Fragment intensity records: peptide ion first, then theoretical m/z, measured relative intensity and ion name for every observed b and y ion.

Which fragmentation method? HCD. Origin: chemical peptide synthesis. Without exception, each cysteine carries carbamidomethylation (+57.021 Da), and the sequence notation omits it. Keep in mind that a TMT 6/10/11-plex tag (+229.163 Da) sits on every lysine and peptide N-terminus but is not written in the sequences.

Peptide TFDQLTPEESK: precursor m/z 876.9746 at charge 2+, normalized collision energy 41
331.218; 33 <b1>,
376.276; 20 <y1>,
463.308; 28 <y2>,
478.286; 13 <b2>,
592.350; 16 <y3>,
593.313; 100 <b3>,
721.372; 52 <b4>,
818.446; 41 <y5>,
834.456; 17 <b5>,
919.493; 8 <y6>,
935.504; 7 <b6>,
1032.578; 2 <y7>,
1160.636; 1 <y8>,
1161.599; 1 <b8>

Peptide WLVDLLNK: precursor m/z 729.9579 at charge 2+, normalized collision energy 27
376.276; 27 <y1>,
416.250; 66 <b1>,
490.319; 35 <y2>,
529.334; 44 <b2>,
603.403; 31 <y3>,
628.402; 46 <b3>,
716.487; 94 <y4>,
743.429; 100 <b4>,
831.514; 35 <y5>,
856.513; 17 <b5>,
930.582; 29 <y6>,
969.597; 14 <b6>,
1043.666; 25 <y7>,
1083.640; 8 <b7>

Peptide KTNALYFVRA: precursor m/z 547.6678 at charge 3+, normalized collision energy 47
246.156; 10 <y2>,
294.218; 14 <b1^2>,
344.742; 11 <b2^2>,
345.224; 9 <y3>,
401.763; 81 <b3^2>,
437.282; 100 <b4^2>,
492.293; 11 <y4>,
493.824; 91 <b5^2>,
575.355; 27 <b6^2>,
587.428; 7 <b1>,
655.356; 14 <y5>,
698.424; 7 <b8^2>,
768.440; 12 <y6>,
802.519; 10 <b3>,
839.477; 8 <y7>,
873.556; 9 <b4>,
953.520; 5 <y8>,
986.640; 5 <b5>,
1054.568; 10 <y9>

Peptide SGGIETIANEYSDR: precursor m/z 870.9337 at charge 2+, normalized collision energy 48
175.119; 100 <y1>,
290.146; 11 <y2>,
317.202; 25 <b1>,
374.224; 23 <b2>,
377.178; 8 <y3>,
431.245; 70 <b3>,
540.241; 16 <y4>,
544.329; 43 <b4>,
599.273; 2 <y10^2>,
669.284; 3 <y5>,
673.372; 57 <b5>,
774.419; 32 <b6>,
783.327; 2 <y6>,
887.504; 5 <b7>,
958.541; 2 <b8>

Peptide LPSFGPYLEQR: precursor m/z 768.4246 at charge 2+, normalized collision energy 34
175.119; 12 <y1>,
303.178; 29 <y2>,
343.254; 100 <b1>,
432.220; 2 <y3>,
440.307; 2 <b2>,
527.339; 3 <b3>,
545.304; 1 <y4>,
597.301; 4 <y10^2>,
674.407; 4 <b4>,
731.429; 7 <b5>,
805.420; 3 <y6>,
862.442; 5 <y7>,
991.545; 4 <b7>,
1009.510; 3 <y8>,
1096.542; 3 <y9>,
1104.629; 2 <b8>,
1193.595; 49 <y10>,
1233.672; 5 <b9>

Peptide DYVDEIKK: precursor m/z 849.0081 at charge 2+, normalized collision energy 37
345.197; 100 <b1>,
376.276; 64 <y1>,
488.334; 71 <y4^2>,
508.260; 59 <b2>,
545.847; 6 <y5^2>,
607.329; 39 <b3>,
661.374; 14 <b7^2>,
676.913; 56 <y7^2>,
722.356; 89 <b4>,
733.534; 44 <y2>,
846.618; 29 <y3>,
851.398; 58 <b5>,
964.482; 29 <b6>,
975.660; 62 <y4>,
1090.687; 36 <y5>,
1189.756; 18 <y6>,
1321.740; 13 <b7>,
1352.819; 21 <y7>

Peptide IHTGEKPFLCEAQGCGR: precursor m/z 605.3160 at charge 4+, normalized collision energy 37
175.119; 9 <y1>,
232.140; 8 <y2>,
240.660; 9 <b2^2>,
291.184; 7 <b3^2>,
319.695; 7 <b4^2>,
343.254; 20 <b1>,
375.566; 54 <b6^3>,
384.216; 16 <b5^2>,
392.171; 6 <y3>,
407.917; 22 <b7^3>,
449.193; 56 <y4>,
456.940; 38 <b8^3>,
480.313; 22 <b2>,
494.634; 11 <b9^3>,
547.978; 3 <b10^3>,
562.845; 100 <b6^2>,
577.251; 39 <y5>,
581.361; 2 <b3>,
590.992; 3 <b11^3>,
611.371; 3 <b7^2>,
614.671; 1 <b12^3>,
638.382; 2 <b4>,
648.288; 52 <y6>,
684.906; 41 <b8^2>,
741.448; 26 <b9^2>,
767.425; 10 <b5>,
777.331; 28 <y7>,
821.463; 8 <b10^2>,
826.416; 3 <y12^2>,
885.984; 11 <b11^2>,
921.503; 3 <b12^2>,
937.361; 34 <y8>,
969.972; 2 <y15^2>,
1050.446; 7 <y9>,
1197.514; 2 <y10>,
1294.567; 5 <y11>

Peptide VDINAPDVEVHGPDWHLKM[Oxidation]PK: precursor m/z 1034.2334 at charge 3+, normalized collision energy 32
329.239; 28 <b1>,
376.276; 59 <y1>,
444.266; 100 <b2>,
473.328; 64 <y2>,
557.350; 33 <b3>,
614.386; 8 <y6^2>,
620.364; 8 <y3>,
671.393; 67 <b4>,
707.426; 8 <y7^2>,
709.878; 5 <b11^2>,
738.388; 9 <b12^2>,
742.430; 81 <b5>,
813.466; 5 <y9^2>,
839.482; 3 <b6>,
841.976; 9 <y10^2>,
844.428; 16 <b14^2>,
910.506; 6 <y11^2>,
937.468; 11 <b15^2>,
954.509; 56 <b7>,
977.622; 5 <y4>,
1005.997; 9 <b16^2>,
1053.578; 20 <b8>,
1062.539; 5 <b17^2>,
1182.620; 47 <b9>,
1241.168; 9 <b18^2>,
1281.689; 30 <b10>,
1418.748; 16 <b11>,
1687.849; 6 <b14>

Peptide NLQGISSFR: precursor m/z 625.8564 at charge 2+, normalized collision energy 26
175.119; 100 <y1>,
344.213; 71 <b1>,
457.297; 57 <b2>,
496.251; 29 <y4>,
585.356; 71 <b3>,
642.377; 29 <b4>,
666.357; 43 <y6>,
755.461; 71 <b5>,
794.416; 57 <y7>,
842.493; 43 <b6>,
907.500; 71 <y8>,
929.525; 57 <b7>,
1076.594; 43 <b8>

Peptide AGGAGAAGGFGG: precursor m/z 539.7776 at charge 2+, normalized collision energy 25
133.061; 4 <y2>,
280.129; 16 <y3>,
337.151; 3 <y4>,
394.172; 6 <y5>,
465.209; 3 <y6>,
486.287; 3 <b4>,
543.309; 5 <b5>,
614.346; 24 <b6>,
685.383; 27 <b7>,
742.405; 16 <b8>,
799.426; 100 <b9>,
946.494; 4 <b10>

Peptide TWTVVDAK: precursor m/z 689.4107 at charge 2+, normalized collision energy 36
331.218; 42 <b1>,
376.276; 22 <y1>,
447.313; 100 <y2>,
517.297; 20 <b2>,
562.340; 30 <y3>,
618.345; 34 <b3>,
661.408; 59 <y4>,
717.413; 31 <b4>,
760.477; 21 <y5>,
816.482; 20 <b5>,
861.524; 24 <y6>,
931.509; 53 <b6>,
1002.546; 9 <b7>,
1047.604; 24 <y7>

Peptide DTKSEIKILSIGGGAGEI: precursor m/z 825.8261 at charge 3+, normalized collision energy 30
132.102; 29 <y1>,
261.145; 14 <y2>,
318.166; 14 <y3>,
345.197; 29 <b1>,
389.203; 7 <y4>,
445.771; 7 <b4^2>,
446.225; 7 <y5>,
503.246; 7 <y6>,
510.292; 36 <b5^2>,
560.267; 29 <y7>,
566.834; 7 <b6^2>,
673.352; 14 <y8>,
745.463; 71 <b7^2>,
760.384; 14 <y9>,
802.005; 64 <b8^2>,
858.547; 100 <b9^2>,
902.063; 93 <b10^2>,
958.605; 57 <b11^2>,
987.116; 43 <b12^2>,
1015.627; 36 <b13^2>,
1044.138; 57 <b14^2>,
1066.141; 36 <y17^2>,
1079.656; 50 <b15^2>,
1108.167; 64 <b16^2>,
1172.688; 50 <b17^2>

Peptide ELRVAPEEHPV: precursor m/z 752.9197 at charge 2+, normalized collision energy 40
215.139; 100 <y2>,
352.198; 4 <y3>,
359.213; 11 <b1>,
399.755; 3 <b5^2>,
448.282; 2 <b6^2>,
472.297; 7 <b2>,
512.803; 23 <b7^2>,
577.324; 40 <b8^2>,
628.398; 10 <b3>,
645.854; 20 <b9^2>,
694.380; 2 <b10^2>,
707.336; 2 <y6>,
727.466; 3 <b4>,
798.503; 6 <b5>,
1024.599; 23 <b7>,
1153.641; 33 <b8>,
1290.700; 6 <b9>